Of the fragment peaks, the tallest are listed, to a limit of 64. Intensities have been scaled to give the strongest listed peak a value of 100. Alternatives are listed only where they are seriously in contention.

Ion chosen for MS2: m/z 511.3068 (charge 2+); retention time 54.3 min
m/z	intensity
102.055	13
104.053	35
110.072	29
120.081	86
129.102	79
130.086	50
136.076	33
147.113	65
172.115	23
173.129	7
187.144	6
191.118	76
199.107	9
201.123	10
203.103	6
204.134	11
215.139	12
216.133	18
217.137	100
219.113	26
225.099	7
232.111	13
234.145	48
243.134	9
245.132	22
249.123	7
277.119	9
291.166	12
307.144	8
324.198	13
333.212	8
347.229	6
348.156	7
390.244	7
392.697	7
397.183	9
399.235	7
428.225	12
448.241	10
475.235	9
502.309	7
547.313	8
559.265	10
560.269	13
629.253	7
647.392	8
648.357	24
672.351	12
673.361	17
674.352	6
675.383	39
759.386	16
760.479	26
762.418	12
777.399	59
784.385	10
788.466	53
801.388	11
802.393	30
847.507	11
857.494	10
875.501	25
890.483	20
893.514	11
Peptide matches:
* LERLYLSK [almost certain]
Calculated mass: 1020.5968 Da | Precursor mass error: +2.2 ppm | Explained intensity: 36% | Cleavages seen: 5 of 7 | Organism: Homo sapiens
Marked peaks:
E immonium: 102.055
y1-H2O: 129.102
y1-NH3: 130.086
Y immonium: 136.076
y1: 147.113
a2: 215.139
y2-H2O: 216.133
y2: 234.145
b2: 243.134
y3: 347.229
y6++: 390.244
b3: 399.235
a5: 647.392
b5: 675.383
b6: 788.466
a7: 847.507
b7-H2O: 857.494
b7: 875.501

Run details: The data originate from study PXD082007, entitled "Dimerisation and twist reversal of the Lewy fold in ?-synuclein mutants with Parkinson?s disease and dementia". Sample from Homo sapiens. Sample details: material: brain; extract: sarkosyl-insoluble fraction; method: label-free LC-MS/MS, Q Exactive Plus. The sample was digested using trypsin. The method of fragmentation was HCD.